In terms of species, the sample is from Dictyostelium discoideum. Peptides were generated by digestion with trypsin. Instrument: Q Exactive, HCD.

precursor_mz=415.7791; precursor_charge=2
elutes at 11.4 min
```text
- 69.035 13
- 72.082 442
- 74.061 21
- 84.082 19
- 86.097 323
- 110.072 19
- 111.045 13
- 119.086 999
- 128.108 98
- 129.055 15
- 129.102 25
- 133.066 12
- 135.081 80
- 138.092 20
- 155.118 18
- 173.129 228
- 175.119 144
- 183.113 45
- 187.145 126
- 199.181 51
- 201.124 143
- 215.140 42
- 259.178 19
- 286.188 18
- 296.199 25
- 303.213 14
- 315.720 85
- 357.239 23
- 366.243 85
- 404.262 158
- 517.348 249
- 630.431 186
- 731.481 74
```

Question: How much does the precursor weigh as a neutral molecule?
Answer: The m/z less the proton mass (1.00728), all multiplied by 2, is 829.544 Da.

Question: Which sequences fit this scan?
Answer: VTIITKR - high, 99%

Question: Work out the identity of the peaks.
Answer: 72.082 imm. V; 74.061 imm. T; 84.082 imm. K-NH3; 86.097 imm. L/I; 173.129 a2; 175.119 y1; 183.113 b2-H2O; 187.145 internal TI-CO; 201.124 b2; 215.140 internal TI; 259.178 y4(2+); 286.188 y2-NH3; 296.199 b3-H2O; 303.213 y2; 315.720 y5(2+); 357.239 y6-H2O(2+); 366.243 y6(2+); 404.262 y3; 517.348 y4; 630.431 y5; 731.481 y6

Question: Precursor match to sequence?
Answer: The error is +6.1 ppm, given a calculated m/z of 415.7765.

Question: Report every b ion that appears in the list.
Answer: b2.

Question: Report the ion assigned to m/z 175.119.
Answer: The m/z 175.119 peak is y1, meaning the last residue (R), charge 1+.

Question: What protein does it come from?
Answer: PH domain-containing protein DDB_G0275795 (DDB_G0275795, Q1ZXL0), residues 554 to 560.